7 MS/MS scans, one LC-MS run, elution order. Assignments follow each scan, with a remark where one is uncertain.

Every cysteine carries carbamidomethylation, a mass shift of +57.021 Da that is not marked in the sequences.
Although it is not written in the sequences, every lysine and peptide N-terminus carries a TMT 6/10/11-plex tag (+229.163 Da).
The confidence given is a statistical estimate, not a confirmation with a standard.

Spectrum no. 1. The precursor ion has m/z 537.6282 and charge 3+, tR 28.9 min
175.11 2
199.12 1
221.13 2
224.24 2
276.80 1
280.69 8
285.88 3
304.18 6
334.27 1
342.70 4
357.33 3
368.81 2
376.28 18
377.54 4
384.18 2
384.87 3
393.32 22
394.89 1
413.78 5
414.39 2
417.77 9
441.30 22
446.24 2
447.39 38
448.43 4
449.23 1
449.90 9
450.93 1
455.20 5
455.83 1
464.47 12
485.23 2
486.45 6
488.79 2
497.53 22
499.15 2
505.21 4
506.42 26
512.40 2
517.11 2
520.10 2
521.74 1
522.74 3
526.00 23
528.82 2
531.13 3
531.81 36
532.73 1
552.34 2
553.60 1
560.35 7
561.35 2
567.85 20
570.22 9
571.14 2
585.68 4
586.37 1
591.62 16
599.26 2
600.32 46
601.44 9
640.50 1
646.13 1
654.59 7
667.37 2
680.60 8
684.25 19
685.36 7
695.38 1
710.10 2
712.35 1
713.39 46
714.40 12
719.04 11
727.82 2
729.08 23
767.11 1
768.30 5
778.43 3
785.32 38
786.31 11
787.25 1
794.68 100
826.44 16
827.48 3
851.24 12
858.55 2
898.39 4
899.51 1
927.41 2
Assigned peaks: [(175.11, "y1"), (304.18, "y2"), (570.22, "y4"), (684.25, "y5"), (342.70, "y5++"), (785.32, "y6"), (393.32, "y6++"), (898.39, "y7"), (449.90, "y7++"), (506.42, "y8++"), (376.28, "y9+++"), (414.39, "b2"), (600.32, "b4"), (713.39, "b5"), (826.44, "b6"), (413.78, "b6++"), (464.47, "b7++"), (719.04, "b11++"), (768.30, "y6-NH3"), (455.20, "b7-H2O++"), (441.30, "y3 or y7-NH3++"), (531.81, "prec-H2O+++"), (571.14, "y4 isotope"), (601.44, "b4 isotope"), (714.40, "b5 isotope"), (786.31, "y6 isotope"), (827.48, "b6 isotope"), (899.51, "y7 isotope")]
Candidates, best first:
1) AIADLLTNEHER 99%

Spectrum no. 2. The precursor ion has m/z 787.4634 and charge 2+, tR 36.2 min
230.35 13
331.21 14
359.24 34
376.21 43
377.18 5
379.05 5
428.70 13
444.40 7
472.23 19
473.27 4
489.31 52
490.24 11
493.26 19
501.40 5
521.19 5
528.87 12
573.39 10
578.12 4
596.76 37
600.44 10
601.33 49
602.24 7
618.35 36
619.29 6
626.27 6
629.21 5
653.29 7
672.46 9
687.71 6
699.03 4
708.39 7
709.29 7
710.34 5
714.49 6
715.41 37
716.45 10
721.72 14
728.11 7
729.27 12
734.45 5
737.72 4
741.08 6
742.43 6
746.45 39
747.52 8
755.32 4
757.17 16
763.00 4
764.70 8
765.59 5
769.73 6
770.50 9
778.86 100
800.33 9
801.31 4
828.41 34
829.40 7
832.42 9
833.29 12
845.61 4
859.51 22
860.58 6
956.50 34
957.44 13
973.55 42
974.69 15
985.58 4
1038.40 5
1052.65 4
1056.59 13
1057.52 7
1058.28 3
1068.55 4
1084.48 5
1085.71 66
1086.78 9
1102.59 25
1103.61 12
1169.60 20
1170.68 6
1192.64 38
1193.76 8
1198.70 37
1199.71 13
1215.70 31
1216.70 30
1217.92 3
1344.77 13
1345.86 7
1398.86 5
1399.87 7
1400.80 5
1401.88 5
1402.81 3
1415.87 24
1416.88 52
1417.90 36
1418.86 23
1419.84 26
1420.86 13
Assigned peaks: [(376.21, "y1"), (489.31, "y2"), (618.35, "y3"), (746.45, "y4"), (859.51, "y5"), (973.55, "y6"), (1102.59, "y7"), (1215.70, "y8"), (359.24, "b1"), (472.23, "b2"), (601.33, "b3"), (715.41, "b4"), (828.41, "b5"), (956.50, "b6"), (1198.70, "b8"), (600.44, "y3-H2O"), (1068.55, "b7-NH3"), (331.21, "a1"), (444.40, "a2"), (573.39, "a3"), (778.86, "prec-H2O++"), (377.18, "y1 isotope"), (473.27, "b2 isotope"), (490.24, "y2 isotope"), (602.24, "b3 isotope"), (619.29, "y3 isotope"), (716.45, "b4 isotope"), (747.52, "y4 isotope"), (829.40, "b5 isotope"), (860.58, "y5 isotope"), (957.44, "b6 isotope"), (974.69, "y6 isotope"), (1103.61, "y7 isotope"), (1199.71, "b8 isotope")]
Candidates, best first:
1) ELENLQELK 99%

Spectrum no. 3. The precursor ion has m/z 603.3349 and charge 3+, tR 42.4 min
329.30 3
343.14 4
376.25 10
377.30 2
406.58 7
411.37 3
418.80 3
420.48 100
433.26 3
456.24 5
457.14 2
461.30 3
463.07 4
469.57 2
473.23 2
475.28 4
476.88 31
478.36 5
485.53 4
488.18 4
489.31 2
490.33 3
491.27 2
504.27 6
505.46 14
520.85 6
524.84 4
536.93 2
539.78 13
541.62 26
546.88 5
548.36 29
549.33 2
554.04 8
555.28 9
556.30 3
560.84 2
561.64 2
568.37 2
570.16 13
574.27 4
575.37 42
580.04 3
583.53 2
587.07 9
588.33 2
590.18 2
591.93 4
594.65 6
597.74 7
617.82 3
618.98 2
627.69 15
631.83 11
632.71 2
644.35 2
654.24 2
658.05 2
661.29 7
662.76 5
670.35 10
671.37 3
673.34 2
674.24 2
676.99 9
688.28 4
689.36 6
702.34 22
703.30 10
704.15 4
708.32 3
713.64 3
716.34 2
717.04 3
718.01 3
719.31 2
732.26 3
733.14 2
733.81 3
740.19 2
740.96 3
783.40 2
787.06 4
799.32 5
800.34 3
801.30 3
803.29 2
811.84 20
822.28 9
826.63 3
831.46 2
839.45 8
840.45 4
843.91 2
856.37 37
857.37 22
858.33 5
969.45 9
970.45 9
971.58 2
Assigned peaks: [(343.14, "y3"), (456.24, "y4"), (555.28, "y5"), (670.35, "y6"), (799.32, "y7"), (856.37, "y8"), (969.45, "y9"), (554.04, "y10++"), (702.34, "b4"), (839.45, "b5"), (420.48, "b5++"), (476.88, "b6++"), (505.46, "b7++"), (570.16, "b8++"), (627.69, "b9++"), (676.99, "b10++"), (811.84, "b12++"), (556.30, "y5 isotope"), (671.37, "y6 isotope"), (703.30, "b4 isotope"), (800.34, "y7 isotope"), (840.45, "b5 isotope"), (857.37, "y8 isotope")]
Candidates, best first:
1) VFPEHIGEDVLRPA 99%

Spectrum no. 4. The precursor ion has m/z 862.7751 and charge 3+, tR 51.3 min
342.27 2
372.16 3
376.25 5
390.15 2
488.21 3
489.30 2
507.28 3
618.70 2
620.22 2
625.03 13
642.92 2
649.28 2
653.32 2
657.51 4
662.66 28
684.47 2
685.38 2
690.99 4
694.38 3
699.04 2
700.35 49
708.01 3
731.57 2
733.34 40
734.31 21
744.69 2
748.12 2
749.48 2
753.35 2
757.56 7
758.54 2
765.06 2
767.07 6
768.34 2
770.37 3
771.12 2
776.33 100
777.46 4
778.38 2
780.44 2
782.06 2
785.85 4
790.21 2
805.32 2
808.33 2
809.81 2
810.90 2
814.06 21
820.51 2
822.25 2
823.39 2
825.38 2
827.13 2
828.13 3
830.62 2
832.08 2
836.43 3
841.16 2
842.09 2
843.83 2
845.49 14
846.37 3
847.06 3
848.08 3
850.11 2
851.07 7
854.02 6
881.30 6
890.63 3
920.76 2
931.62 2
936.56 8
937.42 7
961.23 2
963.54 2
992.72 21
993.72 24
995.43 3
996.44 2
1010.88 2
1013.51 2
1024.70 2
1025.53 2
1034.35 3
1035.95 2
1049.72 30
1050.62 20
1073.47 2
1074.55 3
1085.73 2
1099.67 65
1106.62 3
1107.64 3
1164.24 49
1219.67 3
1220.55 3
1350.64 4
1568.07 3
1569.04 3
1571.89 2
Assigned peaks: no assignments
Candidates, best first: no confident match

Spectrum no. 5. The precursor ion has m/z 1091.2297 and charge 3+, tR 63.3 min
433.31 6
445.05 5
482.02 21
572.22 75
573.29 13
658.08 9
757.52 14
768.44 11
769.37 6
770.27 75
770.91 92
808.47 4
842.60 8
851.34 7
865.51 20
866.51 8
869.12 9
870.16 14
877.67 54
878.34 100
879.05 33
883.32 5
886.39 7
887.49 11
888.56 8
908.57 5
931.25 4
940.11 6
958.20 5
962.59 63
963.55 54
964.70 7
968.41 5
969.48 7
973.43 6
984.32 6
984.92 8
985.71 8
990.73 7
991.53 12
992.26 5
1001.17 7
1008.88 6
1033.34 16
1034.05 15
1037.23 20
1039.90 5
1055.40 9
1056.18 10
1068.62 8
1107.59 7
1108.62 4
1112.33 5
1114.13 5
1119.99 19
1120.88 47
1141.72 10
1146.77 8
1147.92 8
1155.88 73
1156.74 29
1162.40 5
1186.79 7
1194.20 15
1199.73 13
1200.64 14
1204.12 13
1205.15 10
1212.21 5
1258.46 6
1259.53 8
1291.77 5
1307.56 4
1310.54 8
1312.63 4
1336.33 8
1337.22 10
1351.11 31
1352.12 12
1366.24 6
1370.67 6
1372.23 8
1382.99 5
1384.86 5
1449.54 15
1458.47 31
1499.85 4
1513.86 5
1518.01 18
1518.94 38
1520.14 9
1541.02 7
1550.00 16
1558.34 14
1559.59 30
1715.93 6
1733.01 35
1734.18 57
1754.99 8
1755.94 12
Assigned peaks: [(572.22, "y3"), (768.44, "y5"), (865.51, "y6"), (433.31, "y6++"), (962.59, "y7"), (482.02, "y7++"), (1291.77, "y10"), (1518.01, "y12"), (1037.23, "y17++"), (1307.56, "y22++"), (445.05, "b2"), (658.08, "b4"), (757.52, "b5"), (886.39, "b6"), (973.43, "b7"), (1199.73, "b9"), (1370.67, "b11"), (878.34, "b14++"), (1055.40, "b17++"), (1119.99, "b18++"), (1155.88, "b19++"), (1204.12, "b20++"), (1351.11, "b23++"), (1499.85, "y12-H2O"), (1068.62, "b8-H2O"), (869.12, "b14-H2O++"), (573.29, "y3 isotope"), (769.37, "y5 isotope"), (866.51, "y6 isotope")]
Candidates, best first:
1) QSVNVESILGNSCDPEEEAPPPVPVK with a sodium ion in place of a proton (+21.982 Da); the site is not settled 90%

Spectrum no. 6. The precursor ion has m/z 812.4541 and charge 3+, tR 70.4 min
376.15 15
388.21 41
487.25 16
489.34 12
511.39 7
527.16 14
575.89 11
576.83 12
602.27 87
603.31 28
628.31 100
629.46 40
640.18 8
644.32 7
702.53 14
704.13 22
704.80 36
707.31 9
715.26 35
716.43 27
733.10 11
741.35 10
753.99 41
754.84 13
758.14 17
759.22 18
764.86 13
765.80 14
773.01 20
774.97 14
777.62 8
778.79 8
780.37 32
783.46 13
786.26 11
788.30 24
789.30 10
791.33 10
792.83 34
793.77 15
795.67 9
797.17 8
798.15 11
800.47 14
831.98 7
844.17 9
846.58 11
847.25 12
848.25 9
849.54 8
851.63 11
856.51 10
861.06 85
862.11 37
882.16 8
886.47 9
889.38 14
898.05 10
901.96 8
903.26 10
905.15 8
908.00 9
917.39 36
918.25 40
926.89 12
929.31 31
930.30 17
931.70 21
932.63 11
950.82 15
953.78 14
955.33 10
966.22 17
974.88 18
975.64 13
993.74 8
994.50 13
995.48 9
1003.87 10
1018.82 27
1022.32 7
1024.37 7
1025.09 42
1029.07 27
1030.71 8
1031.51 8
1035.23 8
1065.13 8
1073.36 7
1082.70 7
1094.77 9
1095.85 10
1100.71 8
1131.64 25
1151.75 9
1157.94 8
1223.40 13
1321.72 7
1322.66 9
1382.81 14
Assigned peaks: [(388.21, "y3"), (487.25, "y4"), (602.27, "y5"), (715.26, "y6"), (929.31, "y8"), (527.16, "b3"), (628.31, "b4"), (511.39, "b8++"), (640.18, "b10++"), (704.80, "b11++"), (753.99, "b12++"), (861.06, "b14++"), (917.39, "b15++"), (974.88, "b16++"), (1024.37, "b17++"), (603.31, "y5 isotope"), (629.46, "b4 isotope"), (930.30, "y8 isotope")]
Candidates, best first:
1) LALTPPQAEQEVDVLDVNVR 90%

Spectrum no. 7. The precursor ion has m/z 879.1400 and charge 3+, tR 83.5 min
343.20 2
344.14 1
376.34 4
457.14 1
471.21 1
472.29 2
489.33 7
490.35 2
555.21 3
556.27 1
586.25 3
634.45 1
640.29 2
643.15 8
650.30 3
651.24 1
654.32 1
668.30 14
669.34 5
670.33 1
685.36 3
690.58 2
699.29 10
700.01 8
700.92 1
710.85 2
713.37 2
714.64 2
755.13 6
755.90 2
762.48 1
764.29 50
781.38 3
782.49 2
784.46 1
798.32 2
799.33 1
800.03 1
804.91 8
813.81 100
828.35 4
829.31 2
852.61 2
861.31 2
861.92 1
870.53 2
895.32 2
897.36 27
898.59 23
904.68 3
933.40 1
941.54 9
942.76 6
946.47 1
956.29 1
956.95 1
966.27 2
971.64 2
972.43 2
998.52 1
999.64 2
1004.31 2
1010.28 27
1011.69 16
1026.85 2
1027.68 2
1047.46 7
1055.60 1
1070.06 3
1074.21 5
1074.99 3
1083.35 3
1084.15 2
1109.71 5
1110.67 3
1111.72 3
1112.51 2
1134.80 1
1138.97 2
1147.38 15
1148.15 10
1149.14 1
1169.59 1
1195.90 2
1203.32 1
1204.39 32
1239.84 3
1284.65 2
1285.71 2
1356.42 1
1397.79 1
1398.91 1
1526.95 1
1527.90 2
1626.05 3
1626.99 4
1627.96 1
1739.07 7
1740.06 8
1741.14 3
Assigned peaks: [(685.36, "y7"), (897.36, "y9"), (1010.28, "y10"), (1109.71, "y11"), (713.37, "b4"), (828.35, "b5"), (941.54, "b6"), (1284.65, "b10"), (643.15, "b10++"), (699.29, "b11++"), (764.29, "b12++"), (813.81, "b13++"), (1739.07, "b14"), (1147.38, "b20++"), (668.30, "y7-NH3"), (804.91, "b13-H2O++ or b13-NH3++"), (669.34, "y7-NH3 isotope"), (829.31, "b5 isotope"), (1110.67, "y11 isotope"), (1285.71, "b10 isotope"), (1740.06, "b14 isotope")]
Candidates, best first:
1) LEQLDLGGNDLEVLPDTLGALPN 99%

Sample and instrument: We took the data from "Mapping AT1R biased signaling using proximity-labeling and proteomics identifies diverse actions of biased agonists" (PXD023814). Biological source: Homo sapiens. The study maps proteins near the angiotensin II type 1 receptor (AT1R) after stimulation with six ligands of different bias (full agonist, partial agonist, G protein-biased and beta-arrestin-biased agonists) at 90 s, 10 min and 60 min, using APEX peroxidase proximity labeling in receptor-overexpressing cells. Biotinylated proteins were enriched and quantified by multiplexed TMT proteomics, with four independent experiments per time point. Sample details: material: cells (streptavidin-enriched proximity-labeled proteins); genotype: doxycycline-inducible AT1R-APEX overexpression; extract: biotin-streptavidin enrichment; method: TMT multiplexed labeling, Orbitrap. The proteins underwent trypsin digestion. Fragmentation was carried out by CID. Fragment masses are of low resolution, good to about 0.5 m/z.